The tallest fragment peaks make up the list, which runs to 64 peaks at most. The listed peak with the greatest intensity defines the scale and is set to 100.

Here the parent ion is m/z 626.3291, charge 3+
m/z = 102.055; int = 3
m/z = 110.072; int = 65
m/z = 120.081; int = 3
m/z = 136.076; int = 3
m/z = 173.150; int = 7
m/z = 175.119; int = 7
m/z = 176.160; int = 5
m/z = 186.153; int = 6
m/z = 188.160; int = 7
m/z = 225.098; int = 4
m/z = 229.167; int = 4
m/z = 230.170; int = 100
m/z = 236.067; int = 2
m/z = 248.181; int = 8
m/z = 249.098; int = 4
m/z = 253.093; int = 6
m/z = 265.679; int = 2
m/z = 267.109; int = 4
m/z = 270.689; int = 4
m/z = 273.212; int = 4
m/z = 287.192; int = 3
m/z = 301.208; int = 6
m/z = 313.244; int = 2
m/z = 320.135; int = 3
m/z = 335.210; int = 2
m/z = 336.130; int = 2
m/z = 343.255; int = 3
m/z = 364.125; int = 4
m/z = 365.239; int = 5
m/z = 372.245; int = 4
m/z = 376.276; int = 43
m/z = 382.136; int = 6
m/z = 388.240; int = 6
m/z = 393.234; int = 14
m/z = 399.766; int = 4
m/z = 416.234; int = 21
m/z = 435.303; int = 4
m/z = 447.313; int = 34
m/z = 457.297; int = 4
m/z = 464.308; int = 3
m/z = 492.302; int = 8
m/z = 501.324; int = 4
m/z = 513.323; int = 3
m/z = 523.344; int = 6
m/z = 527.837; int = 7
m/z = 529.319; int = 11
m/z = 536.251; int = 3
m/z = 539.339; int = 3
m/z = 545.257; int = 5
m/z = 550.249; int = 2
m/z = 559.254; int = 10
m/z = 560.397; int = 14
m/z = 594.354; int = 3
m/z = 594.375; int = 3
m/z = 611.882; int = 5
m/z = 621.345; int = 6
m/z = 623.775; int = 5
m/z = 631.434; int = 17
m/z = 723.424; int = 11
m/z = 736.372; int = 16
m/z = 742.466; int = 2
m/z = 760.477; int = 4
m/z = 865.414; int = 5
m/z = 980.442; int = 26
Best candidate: [TMT6plex]-YVEDEDHEALAK[TMT6plex] [near certain]
Calculated monoisotopic mass: 1875.9620 Da; Matched intensity: 69%; Bonds covered: 11 of 11; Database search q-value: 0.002; Measured neutral mass: 1875.965 Da; Residues whose order the peaks leave open: none
Fragment ions: 102.055: imm E; 110.072: imm H; 136.076: imm Y; 225.098: DH-CO internal; 230.170: whole tag; 249.098: HE-H2O internal; 253.093: DH internal; 267.109: HE internal; 364.125: EDH-H2O internal; 365.239: a1; 376.276: y1; 382.136: EDH internal; 393.234: b1; 447.313: y2; 464.308: a2; 492.302: b2; 550.249: b7-H2O 2+; 559.254: b7 2+; 560.397: y3; 621.345: b3; 623.775: b8 2+; 631.434: y4; 736.372: b4; 742.466: y5-H2O; 760.477: y5; 865.414: b5; 980.442: b6

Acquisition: Source organism: Emiliania huxleyi. The digesting enzyme was trypsin. For these measurements the instrument was Q Exactive HF and fragmentation was done by HCD.